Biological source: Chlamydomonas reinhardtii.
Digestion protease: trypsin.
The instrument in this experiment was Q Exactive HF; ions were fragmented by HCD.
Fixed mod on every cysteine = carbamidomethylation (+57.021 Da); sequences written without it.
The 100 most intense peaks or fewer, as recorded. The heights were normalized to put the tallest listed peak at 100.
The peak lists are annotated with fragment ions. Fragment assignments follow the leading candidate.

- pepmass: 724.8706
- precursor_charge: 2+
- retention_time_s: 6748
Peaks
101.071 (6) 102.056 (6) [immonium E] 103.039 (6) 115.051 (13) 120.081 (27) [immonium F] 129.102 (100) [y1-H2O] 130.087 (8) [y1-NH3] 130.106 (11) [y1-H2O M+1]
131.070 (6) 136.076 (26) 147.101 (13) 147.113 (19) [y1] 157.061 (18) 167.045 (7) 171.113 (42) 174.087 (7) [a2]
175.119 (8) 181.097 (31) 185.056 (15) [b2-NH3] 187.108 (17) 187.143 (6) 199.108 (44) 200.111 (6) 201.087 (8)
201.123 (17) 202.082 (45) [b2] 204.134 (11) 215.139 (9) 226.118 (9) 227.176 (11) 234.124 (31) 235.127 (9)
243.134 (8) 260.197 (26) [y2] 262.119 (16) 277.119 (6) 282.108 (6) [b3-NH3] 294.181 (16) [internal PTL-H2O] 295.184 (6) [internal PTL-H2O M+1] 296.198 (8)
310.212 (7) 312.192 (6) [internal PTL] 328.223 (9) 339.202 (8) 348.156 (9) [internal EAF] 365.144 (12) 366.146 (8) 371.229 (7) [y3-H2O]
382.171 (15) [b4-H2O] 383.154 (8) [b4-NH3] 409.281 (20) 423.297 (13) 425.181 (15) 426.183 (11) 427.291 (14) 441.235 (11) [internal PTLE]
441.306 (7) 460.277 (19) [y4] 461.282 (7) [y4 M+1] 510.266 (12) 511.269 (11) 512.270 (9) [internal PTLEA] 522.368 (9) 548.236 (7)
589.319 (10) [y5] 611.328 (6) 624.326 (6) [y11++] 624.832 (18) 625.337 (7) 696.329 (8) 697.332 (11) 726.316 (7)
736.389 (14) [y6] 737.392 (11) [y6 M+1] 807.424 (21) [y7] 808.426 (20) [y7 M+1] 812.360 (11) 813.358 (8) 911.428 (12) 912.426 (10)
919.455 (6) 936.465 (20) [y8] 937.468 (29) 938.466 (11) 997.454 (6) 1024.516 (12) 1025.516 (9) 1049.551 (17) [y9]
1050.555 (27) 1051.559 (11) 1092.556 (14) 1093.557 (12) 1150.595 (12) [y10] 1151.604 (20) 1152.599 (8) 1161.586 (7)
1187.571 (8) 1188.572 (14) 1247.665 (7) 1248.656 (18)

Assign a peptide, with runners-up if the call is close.
SNPTLEAFEAELK
How sure: almost certain